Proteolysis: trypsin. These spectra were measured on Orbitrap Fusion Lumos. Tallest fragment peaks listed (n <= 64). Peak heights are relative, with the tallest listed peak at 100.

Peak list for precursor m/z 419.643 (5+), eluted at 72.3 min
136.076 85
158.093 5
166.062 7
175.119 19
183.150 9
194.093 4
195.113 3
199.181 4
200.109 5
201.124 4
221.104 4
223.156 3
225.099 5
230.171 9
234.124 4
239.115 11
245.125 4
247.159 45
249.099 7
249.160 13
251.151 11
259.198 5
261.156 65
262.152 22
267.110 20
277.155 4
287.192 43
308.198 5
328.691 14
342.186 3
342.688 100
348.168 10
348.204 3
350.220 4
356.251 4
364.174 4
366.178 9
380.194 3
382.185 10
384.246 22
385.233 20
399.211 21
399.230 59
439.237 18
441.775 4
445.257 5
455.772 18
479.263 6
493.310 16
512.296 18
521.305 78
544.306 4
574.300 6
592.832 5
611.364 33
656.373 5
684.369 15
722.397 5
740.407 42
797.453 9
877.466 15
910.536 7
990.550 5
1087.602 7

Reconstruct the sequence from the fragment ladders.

The precursor at m/z 419.643, charge 5+, has a neutral mass of 2093.179 Da.

y ions: C-terminus first, starting mass water plus a proton (19.018):
y1 175.119: +156.101 = R
y2 262.152: +87.033 = S
y3 399.211: +137.059 = H
y4 512.296: +113.085 = L/I
y5 611.364: +99.068 = V
y6 740.407: +129.043 = E
y7 877.466: +137.059 = H
y8 990.550: +113.084 = L/I
y9 1087.602: +97.052 = P
Spacing between the final y ion and MH+: 1006.58 = a gap (residues unknown)

b ladder, read from the N-terminal end, beginning with a proton (1.007):
b1 287.192: +286.185 = G with the terminal +229.16
b2 384.246: +97.054 = P
b3 521.305: +137.059 = H
b4 684.369: +163.064 = Y
b5 797.453: +113.084 = L/I
b6 910.536: +113.083 = L/I

Given the precursor mass, the b ion at 910.536 and the y ion at 1087.602 break bonds that are 97.06 apart: P

The sequence assigned to this spectrum is [+229.1629]-GPHYLLPPIHEVIHSR, and its computed mass is 2093.174 Da. The masses do not tell L from I, so that choice is not read from the ladders.

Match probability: 0.99
Peak labels:
ion	m/z
immonium Y	136.076
y1-NH3	158.093
y1	175.119
internal PP	195.113
y3++	200.109
internal IH-CO	223.156
internal HS	225.099
intact tag	230.171
internal HE-CO	239.115
y2-NH3	245.125
internal HE-H2O	249.099
internal YL-CO	249.160
internal IH	251.151
a1	259.198
b3++	261.156
y2	262.152
internal HE	267.110
internal YL	277.155
b1	287.192
internal LPP	308.198
b4++	342.688
internal HEV-H2O	348.168
internal PIH	348.204
internal VIH	350.220
a2	356.251
internal HEV	366.178
internal IHE	380.194
y3-NH3	382.185
b2	384.246
y3	399.211
b5++	399.230
y7++	439.237
internal PPIH	445.257
b6++	455.772
internal IHEV	479.263
a3	493.310
y4	512.296
b3	521.305
y9++	544.306
internal PPIHE	574.300
y10++	592.832
y5	611.364
a4	656.373
b4	684.369
y6-H2O	722.397
y6	740.407
b5	797.453
y7	877.466
b6	910.536
y8	990.550
y9	1087.602